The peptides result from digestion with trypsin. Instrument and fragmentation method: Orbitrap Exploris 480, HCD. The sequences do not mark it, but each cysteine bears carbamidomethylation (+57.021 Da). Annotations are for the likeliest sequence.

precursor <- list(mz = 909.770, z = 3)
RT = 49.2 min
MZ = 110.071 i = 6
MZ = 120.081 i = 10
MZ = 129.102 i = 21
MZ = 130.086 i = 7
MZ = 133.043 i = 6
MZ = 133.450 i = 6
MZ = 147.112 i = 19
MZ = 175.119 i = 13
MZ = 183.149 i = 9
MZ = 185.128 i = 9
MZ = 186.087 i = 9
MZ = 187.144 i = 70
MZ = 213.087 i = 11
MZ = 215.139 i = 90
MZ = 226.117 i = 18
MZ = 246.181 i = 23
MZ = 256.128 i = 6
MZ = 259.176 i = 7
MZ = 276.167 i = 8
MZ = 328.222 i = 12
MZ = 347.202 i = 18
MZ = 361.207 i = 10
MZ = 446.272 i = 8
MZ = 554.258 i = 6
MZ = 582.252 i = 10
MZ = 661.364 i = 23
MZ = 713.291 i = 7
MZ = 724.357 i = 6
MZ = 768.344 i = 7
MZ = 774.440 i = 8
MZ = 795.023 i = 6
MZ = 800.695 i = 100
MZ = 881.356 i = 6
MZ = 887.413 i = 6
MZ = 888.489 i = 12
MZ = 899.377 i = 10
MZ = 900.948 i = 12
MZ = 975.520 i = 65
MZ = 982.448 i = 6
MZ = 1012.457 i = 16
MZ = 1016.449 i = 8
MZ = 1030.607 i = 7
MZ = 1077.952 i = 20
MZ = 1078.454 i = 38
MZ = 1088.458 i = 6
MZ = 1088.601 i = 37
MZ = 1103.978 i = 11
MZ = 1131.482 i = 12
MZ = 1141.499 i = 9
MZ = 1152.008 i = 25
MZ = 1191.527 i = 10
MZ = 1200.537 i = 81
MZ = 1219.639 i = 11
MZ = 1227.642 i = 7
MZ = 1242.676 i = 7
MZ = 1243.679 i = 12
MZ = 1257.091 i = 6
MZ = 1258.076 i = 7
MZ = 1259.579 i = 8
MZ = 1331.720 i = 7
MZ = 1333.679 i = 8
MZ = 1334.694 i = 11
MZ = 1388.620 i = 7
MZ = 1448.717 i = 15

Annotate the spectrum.
imm(F) (120.081), y1-H2O (129.102), y1-NH3 (130.086), y1 (147.112), a2 (187.144), b2 (215.139), y2 (246.181), b3 (328.222), y3 (361.207), y6 (724.357), y21^3 (800.695), y7 (887.413), y8 (1016.449), y9 (1131.482), y20^2 (1152.008), y21-H2O^2 (1191.527), y21^2 (1200.537), y22^2 (1257.091), y10 (1259.579), y11 (1388.620)

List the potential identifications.
1. TLLPPNEETSSGIEKDEYSFEDVK 99%